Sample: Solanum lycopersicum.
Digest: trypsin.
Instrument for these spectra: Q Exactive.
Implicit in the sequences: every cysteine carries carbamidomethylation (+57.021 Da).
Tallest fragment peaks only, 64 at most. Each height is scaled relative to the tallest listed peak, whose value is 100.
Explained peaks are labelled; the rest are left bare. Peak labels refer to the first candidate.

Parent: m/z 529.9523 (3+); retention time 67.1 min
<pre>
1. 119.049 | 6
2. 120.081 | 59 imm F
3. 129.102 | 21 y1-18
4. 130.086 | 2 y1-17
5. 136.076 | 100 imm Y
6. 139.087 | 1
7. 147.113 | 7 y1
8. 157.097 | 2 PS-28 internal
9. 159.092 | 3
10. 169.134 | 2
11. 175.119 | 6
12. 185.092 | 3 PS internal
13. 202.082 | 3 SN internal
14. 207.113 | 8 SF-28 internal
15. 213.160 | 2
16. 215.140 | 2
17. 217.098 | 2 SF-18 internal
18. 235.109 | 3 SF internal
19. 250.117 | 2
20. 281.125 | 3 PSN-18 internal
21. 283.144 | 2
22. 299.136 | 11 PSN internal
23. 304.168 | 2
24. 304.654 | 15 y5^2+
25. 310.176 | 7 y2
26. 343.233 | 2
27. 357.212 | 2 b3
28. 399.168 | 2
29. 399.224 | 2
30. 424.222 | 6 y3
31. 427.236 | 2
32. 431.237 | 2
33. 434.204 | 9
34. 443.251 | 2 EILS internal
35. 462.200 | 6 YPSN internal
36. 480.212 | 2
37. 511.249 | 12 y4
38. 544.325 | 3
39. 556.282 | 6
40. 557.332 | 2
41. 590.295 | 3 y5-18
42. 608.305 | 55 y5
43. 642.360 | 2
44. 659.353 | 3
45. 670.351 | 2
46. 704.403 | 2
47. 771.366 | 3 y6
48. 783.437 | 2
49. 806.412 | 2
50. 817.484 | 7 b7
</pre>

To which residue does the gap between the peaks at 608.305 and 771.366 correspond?
Observed difference: 163.061. Matching residue: tyrosine (Y). Residue mass: 163.063.

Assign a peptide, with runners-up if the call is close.
VKEILSFYPSNYK [99%]

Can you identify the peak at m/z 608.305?
m/z 608.305 is identified as y5, representing the last 5 residues (PSNYK), charge 1+.

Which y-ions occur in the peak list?
y1, y2, y3, y4, y5 and y6.